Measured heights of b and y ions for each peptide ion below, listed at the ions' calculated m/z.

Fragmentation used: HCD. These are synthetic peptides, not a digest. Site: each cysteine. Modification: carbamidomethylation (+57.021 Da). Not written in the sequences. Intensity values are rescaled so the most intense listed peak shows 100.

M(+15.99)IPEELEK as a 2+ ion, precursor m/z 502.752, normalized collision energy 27
147.113(1.9) = y1
261.127(15.3) = b2
276.155(1.1) = y2
358.180(0.3) = b3
372.692(11.2) = y6²⁺
389.239(2.1) = y3
429.234(0.1) = y7²⁺
487.222(0.1) = b4
518.282(3.4) = y4
647.325(1.7) = y5
729.349(0.2) = b6
744.377(100.0) = y6
857.461(1.3) = y7

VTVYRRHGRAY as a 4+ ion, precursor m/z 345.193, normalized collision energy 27
182.081(0.3) = y1
201.123(1.4) = b2
302.154(1.1) = y5²⁺
305.839(0.4) = y7³⁺
360.193(0.5) = y8³⁺
380.204(0.5) = y6²⁺
393.216(11.7) = y9³⁺
426.899(100.0) = y10³⁺
466.241(1.2) = y4
539.786(1.2) = y8²⁺
603.300(1.8) = y5

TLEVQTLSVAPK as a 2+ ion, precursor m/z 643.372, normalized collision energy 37
147.113(42.8) = y1
215.139(84.4) = b2
244.166(100.0) = y2
315.203(28.5) = y3
344.182(28.9) = b3
414.271(7.7) = y4
443.250(4.0) = b4
501.303(17.2) = y5
614.387(9.0) = y6
715.435(18.9) = y7
843.493(15.6) = y8
942.562(11.9) = y9
1071.604(14.2) = y10

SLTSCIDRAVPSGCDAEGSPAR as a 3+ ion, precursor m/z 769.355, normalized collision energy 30
175.119(5.9) = y1
201.123(35.1) = b2
302.171(10.6) = b3
343.209(12.0) = y3
430.241(7.9) = y4
467.227(12.7) = b8²⁺
481.703(1.2) = y9²⁺
487.262(38.4) = y5
502.745(11.6) = b9²⁺
552.279(3.1) = b10²⁺
553.730(1.5) = y11²⁺
600.806(1.1) = b11²⁺
602.257(100.0) = y12²⁺
616.305(22.2) = y6
644.322(1.2) = b12²⁺
651.791(3.9) = y13²⁺
687.342(32.8) = y7
765.360(8.0) = y15²⁺
802.369(23.4) = y8
822.873(9.1) = y16²⁺
879.415(12.1) = y17²⁺
933.446(5.4) = b8
959.431(15.7) = y18²⁺
962.400(8.3) = y9
1002.947(28.6) = y19²⁺
1004.483(37.6) = b9
1019.421(19.5) = y10
1053.471(39.4) = y20²⁺
1103.551(62.6) = b10
1106.453(20.3) = y11
1203.506(92.0) = y12
1287.636(1.7) = b12

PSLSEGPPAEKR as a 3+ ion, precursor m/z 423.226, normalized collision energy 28
152.111(1.7) = y2²⁺
175.119(6.3) = y1
185.092(10.4) = b2
298.176(3.6) = b3
300.677(5.2) = y5²⁺
303.214(11.3) = y2
349.203(24.5) = y6²⁺
377.714(19.0) = y7²⁺
385.208(3.0) = b4
432.257(5.8) = y3
442.235(7.3) = y8²⁺
485.751(26.0) = y9²⁺
503.294(15.0) = y4
514.251(3.3) = b5
542.293(19.2) = y10²⁺
571.272(23.5) = b6
585.809(42.4) = y11²⁺
600.346(100.0) = y5
668.325(2.2) = b7
697.399(13.4) = y6
754.421(15.0) = y7
883.463(4.3) = y8
970.495(8.4) = y9

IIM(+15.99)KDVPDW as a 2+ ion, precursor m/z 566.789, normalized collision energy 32
205.097(61.8) = y1
227.175(33.5) = b2
320.124(40.5) = y2
374.211(22.7) = b3
417.177(100.0) = y3
502.306(4.3) = b4
510.247(11.7) = y8²⁺
516.245(11.1) = y4
617.333(47.9) = b5
716.401(57.3) = b6
759.367(25.0) = y6
813.454(2.5) = b7
906.403(54.6) = y7
928.481(21.9) = b8
1019.487(13.4) = y8

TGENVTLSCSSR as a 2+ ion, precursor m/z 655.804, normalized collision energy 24
159.076(7.1) = b2
175.119(2.6) = y1
288.119(11.4) = b3
349.183(4.5) = y3
402.162(12.8) = b4
501.230(28.3) = b5
509.214(9.5) = y4
596.246(30.7) = y5
602.278(6.4) = b6
709.330(33.0) = y6
715.362(6.6) = b7
810.377(100.0) = y7
909.446(14.8) = y8
1023.489(18.9) = y9
1152.531(2.4) = y10